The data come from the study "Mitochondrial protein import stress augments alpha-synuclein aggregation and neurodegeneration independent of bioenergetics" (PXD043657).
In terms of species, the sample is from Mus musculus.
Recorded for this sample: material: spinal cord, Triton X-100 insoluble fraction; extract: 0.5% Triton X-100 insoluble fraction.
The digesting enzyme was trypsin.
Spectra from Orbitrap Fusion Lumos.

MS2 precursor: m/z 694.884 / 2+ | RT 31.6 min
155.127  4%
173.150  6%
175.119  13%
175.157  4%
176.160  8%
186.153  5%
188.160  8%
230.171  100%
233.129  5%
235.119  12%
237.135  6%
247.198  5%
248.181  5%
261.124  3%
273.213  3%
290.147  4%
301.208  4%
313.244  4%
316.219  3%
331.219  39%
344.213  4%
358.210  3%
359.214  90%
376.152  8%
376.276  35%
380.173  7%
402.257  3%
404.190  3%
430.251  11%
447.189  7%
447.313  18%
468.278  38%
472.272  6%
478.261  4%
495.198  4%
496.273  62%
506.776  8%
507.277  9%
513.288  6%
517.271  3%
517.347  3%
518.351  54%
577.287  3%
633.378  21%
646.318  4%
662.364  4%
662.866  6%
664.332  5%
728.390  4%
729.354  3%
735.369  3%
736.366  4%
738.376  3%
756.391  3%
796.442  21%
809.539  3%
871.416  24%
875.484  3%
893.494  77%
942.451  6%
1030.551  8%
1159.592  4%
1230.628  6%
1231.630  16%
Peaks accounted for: 376.276 [y1 +K(tmt)] | 447.313 [y2 +A] | 518.351 [y3 +A] | 633.378 [y4 +D] | 796.442 [y5 +Y] | 893.494 [y6 +P] | 1030.551 [y7 +H] | 359.214 [b1 +(tmt)-E] | 496.273 [b2 +H] | 756.391 [b4 +PY] | 871.416 [b5 +D] | 942.451 [b6 +A] | 875.484 [y6-H2O] | 506.776 [y7-H2O^2] | 478.261 [b2-H2O] | 738.376 [b4-H2O] | 331.219 [a1] | 468.278 [a2] | 728.390 [a4] | 233.129 [PY-CO internal] | 235.119 [HP internal] | 261.124 [PY internal] | 376.152 [PYD internal] | 447.189 [PYDA internal] | 230.171 [intact tag] | 507.277 [y7-H2O^2 isotope]
Ranked matches:
* (tmt)-EHPYDAAK(tmt) [99%]
Modified residues: a TMT 6/10/11-plex tag on the N-terminus and a TMT 6/10/11-plex tag on K8; Intensity explained: 77%; Bonds covered: 7 of 7; Source protein: V-type proton ATPase subunit F (Atp6v1f, Q9D1K2); Order not shown by the fragments: none